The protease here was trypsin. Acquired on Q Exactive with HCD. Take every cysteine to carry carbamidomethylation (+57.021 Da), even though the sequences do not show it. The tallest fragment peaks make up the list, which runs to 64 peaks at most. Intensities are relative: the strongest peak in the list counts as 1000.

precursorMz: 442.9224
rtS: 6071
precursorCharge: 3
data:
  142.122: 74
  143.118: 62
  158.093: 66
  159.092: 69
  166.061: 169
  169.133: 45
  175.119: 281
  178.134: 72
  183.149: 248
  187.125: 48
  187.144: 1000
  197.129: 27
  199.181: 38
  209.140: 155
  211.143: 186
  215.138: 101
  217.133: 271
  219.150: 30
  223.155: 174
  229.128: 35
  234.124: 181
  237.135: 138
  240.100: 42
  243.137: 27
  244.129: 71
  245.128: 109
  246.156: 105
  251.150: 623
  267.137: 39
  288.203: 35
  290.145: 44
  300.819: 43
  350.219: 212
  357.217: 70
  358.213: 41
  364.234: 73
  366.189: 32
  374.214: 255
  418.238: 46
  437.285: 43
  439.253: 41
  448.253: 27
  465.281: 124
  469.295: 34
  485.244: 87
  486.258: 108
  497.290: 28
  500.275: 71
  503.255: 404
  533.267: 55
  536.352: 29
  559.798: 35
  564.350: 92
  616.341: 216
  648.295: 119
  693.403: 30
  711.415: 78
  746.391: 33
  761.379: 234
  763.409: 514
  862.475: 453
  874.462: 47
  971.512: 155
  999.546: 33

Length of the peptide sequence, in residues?
It has 11 residues.

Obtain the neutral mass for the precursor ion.
Taking the proton mass 1.00728 off the m/z and then multiplying by 3 gives 1325.745 Da.

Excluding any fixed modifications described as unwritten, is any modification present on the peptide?
No modification to report.

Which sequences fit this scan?
TILHVFLEQAR
Assignment confidence: 0.99

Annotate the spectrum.
175.119 [y1] | 246.156 [y2] | 374.214 [y3] | 503.255 [y4] | 616.341 [y5] | 763.409 [y6] | 862.475 [y7] | 500.275 [y8²⁺] | 215.138 [b2] | 465.281 [b4] | 564.350 [b5] | 711.415 [b6] | 158.093 [y1-NH3] | 229.128 [y2-NH3] | 485.244 [y4-H2O] | 197.129 [b2-H2O] | 693.403 [b6-H2O] | 187.144 [a2] | 437.285 [a4] | 536.352 [a5] | 209.140 [int(HV-CO)] | 223.155 [int(LH-CO)] | 237.135 [int(HV)] | 251.150 [int(LH)] | 350.219 [int(LHV)] | 364.234 [int(ILH)] | 497.290 [int(LHVF)]
Further peaks fit a co-eluting peptide: LPFPIIDDKDR/3 at m/z 443.58, with 211.143 [b2] | 290.145 [y2] | 358.213 [b3] | 418.238 [y3] | 533.267 [y4] | 648.295 [y5] | 761.379 [y6] | 874.462 [y7] | 971.512 [y8]